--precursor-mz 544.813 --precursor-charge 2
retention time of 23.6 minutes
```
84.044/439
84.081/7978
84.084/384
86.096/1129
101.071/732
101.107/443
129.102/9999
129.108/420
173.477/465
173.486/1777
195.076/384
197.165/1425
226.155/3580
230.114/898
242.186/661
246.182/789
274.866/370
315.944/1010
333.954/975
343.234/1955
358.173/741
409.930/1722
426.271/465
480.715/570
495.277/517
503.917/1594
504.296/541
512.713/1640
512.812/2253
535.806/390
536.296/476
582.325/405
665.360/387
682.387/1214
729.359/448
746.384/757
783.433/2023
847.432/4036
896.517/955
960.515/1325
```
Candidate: KITQQM(+15.99)PKV [99%]
Monoisotopic mass: 1087.6060 Da
Taxon: Homo sapiens
Ion assignments: 84.081 -> K-NH3 immonium; 847.432 -> y(7); 512.812 -> p-CH4SO(2+); 783.433 -> y(7)-CH4SO; 343.234 -> b(3); 960.515 -> y(8); 682.387 -> y(6)-CH4SO; 86.096 -> L/I immonium; 896.517 -> y(8)-CH4SO; 246.182 -> y(2); 746.384 -> b(6); 358.173 -> TQQ internal; 101.071 -> Q immonium; 242.186 -> b(2); 536.296 -> p-NH3(2+); 426.271 -> y(4)-CH4SO; 729.359 -> b(6)-NH3; 101.107 -> a(1); 84.044 -> Q-NH3 immonium; 582.325 -> b(5)-NH3; 535.806 -> p-H2O(2+)

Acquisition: Sample origin: Homo sapiens. Conditions of this sample: run type: fraction series; strain: SK-N-MC expressing HLA-A*02:01; material: cells; health: Ewing sarcoma; treatment: interferon gamma; dose: 100 IU/mL; time: 24 h; extract: HLA class I peptides (bb7.2 immunoprecipitation); fraction: 4. Keep in mind that nobody digested this sample with a protease before measuring it. Mass spectrometer: Orbitrap Fusion. Fragmentation method: HCD.